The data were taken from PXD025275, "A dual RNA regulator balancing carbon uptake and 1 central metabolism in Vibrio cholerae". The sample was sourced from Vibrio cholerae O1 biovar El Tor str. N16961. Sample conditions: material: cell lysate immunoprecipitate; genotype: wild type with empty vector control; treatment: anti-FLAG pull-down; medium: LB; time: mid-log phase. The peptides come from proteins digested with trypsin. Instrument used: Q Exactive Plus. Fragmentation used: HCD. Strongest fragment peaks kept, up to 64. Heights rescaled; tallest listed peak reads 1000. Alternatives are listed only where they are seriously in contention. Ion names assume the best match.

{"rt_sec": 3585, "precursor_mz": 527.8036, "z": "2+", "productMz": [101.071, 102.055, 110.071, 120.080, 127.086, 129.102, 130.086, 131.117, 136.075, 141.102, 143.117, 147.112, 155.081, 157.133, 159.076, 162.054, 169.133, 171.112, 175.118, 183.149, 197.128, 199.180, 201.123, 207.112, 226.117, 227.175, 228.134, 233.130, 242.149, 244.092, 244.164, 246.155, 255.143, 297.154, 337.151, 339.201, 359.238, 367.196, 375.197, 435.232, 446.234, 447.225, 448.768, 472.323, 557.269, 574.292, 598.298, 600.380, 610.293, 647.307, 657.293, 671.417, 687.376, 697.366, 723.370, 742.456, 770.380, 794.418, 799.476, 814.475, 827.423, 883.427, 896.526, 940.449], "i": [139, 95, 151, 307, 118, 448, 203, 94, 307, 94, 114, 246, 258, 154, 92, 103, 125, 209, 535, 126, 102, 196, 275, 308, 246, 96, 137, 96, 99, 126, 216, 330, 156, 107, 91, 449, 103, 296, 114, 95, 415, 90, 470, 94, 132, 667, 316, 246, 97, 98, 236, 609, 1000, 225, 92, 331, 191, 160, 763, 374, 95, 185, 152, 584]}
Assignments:
- 175.118: y1
- 246.155: y2
- 359.238: y3
- 472.323: y4
- 600.380: y5
- 671.417: y6
- 742.456: y7
- 799.476: y8
- 896.526: y9
- 448.768: y9²⁺
- 159.076: b2
- 228.134: a3
- 226.117: internal PGA
- 297.154: internal PGAA
- 101.071: immonium Q
Rank 1: TGPGAAQLIAR
Assignment confidence: very strong
Calculated mass: 1053.5931 Da
Share of listed intensity explained: 29%
Bonds covered: 9 of 10
Neutral mass: 1053.593 Da